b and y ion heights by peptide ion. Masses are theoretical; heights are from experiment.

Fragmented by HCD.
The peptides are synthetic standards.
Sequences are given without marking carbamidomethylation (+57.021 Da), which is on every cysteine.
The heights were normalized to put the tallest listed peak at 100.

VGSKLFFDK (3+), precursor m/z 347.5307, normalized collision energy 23
147.113   6.0% = y1
157.097   2.0% = b2
262.140   6.0% = y2
399.231   8.0% = y6²⁺
409.208   7.0% = y3
442.747   9.0% = y7²⁺
471.258   100.0% = y8²⁺
556.277   13.0% = y4
669.361   16.0% = y5
797.456   3.0% = y6

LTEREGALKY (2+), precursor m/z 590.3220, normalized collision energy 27
182.081   5.0% = y1
215.139   3.0% = b2
310.176   19.0% = y2
423.260   2.0% = y3
483.256   1.0% = y8²⁺
499.785   12.0% = b9²⁺
500.283   7.0% = b4
533.780   4.0% = y9²⁺
551.319   1.0% = y5
629.325   2.0% = b5
686.347   2.0% = b6
757.384   24.0% = b7
836.462   1.0% = y7
870.468   100.0% = b8
965.505   3.0% = y8
998.563   6.0% = b9
1066.553   2.0% = y9

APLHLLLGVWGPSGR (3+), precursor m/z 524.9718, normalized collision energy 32
169.097   1.0% = b2
175.119   3.0% = y1
208.616   13.0% = y4²⁺
232.140   4.0% = y2
237.127   3.0% = y5²⁺
319.172   10.0% = y3
330.167   7.0% = y6²⁺
408.261   2.0% = b8²⁺
416.225   59.0% = y4
419.240   4.0% = b4
473.247   100.0% = y5
532.324   12.0% = b5
550.834   2.0% = b10²⁺
579.345   3.0% = b11²⁺
645.408   11.0% = b6
659.326   68.0% = y6
758.492   8.0% = b7
815.514   34.0% = b8
914.582   30.0% = b9
1157.683   1.0% = b11

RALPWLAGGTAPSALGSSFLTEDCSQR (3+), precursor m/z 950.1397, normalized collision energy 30
175.119   14.0% = y1
303.178   2.0% = y2
341.230   33.0% = b3
390.210   12.0% = y3
404.745   6.0% = b7²⁺
433.256   3.0% = b8²⁺
461.767   3.0% = b9²⁺
512.290   9.0% = b10²⁺
547.809   6.0% = b11²⁺
550.240   31.0% = y4
596.335   3.0% = b12²⁺
624.362   12.0% = b5
639.851   5.0% = b13²⁺
665.267   33.0% = y5
675.370   16.0% = b14²⁺
731.912   16.0% = b15²⁺
737.446   29.0% = b6
760.423   10.0% = b16²⁺
794.310   39.0% = y6
808.483   26.0% = b7
865.504   7.0% = b8
877.904   11.0% = y16²⁺
895.357   100.0% = y7
922.526   6.0% = b9
977.531   3.0% = b20²⁺
1008.441   57.0% = y8
1023.573   19.0% = b10
1094.611   87.0% = b11
1155.510   29.0% = y9
1242.542   23.0% = y10
1278.695   8.0% = b13
1329.574   15.0% = y11
1349.732   21.0% = b14
1386.595   46.0% = y12
1462.817   11.0% = b15
1499.679   10.0% = y13
1519.838   3.0% = b16
1657.749   2.0% = y15
1754.801   3.0% = y16

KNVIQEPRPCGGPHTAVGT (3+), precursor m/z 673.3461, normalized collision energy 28
120.066   24.2% = y1
177.087   12.1% = y2
243.145   18.2% = b2
276.155   18.2% = y3
342.214   24.2% = b3
347.193   6.1% = y4
448.240   12.1% = y5
455.298   18.2% = b4
483.280   12.1% = b8²⁺
585.299   6.1% = y6
640.332   6.1% = b11²⁺
653.820   100.0% = y13²⁺
668.843   27.3% = b12²⁺
712.399   54.5% = b6
717.370   12.1% = b13²⁺
718.341   9.1% = y14²⁺
782.370   27.3% = y15²⁺
785.899   69.7% = b14²⁺
836.423   21.2% = b15²⁺
838.912   42.4% = y16²⁺
871.941   42.4% = b16²⁺
888.446   39.4% = y17²⁺
921.476   6.1% = b17²⁺
945.468   81.8% = y18²⁺
949.986   6.1% = b18²⁺
1053.478   6.1% = y11

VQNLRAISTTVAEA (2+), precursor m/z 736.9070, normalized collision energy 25
219.098   33.3% = y2
228.134   16.7% = b2
290.135   50.0% = y3
542.809   50.0% = b10²⁺
592.343   50.0% = b11²⁺
627.862   66.7% = b12²⁺
795.484   83.3% = b7
882.516   16.7% = b8
983.563   33.3% = b9
1084.611   50.0% = b10
1183.679   100.0% = b11
1254.716   66.7% = b12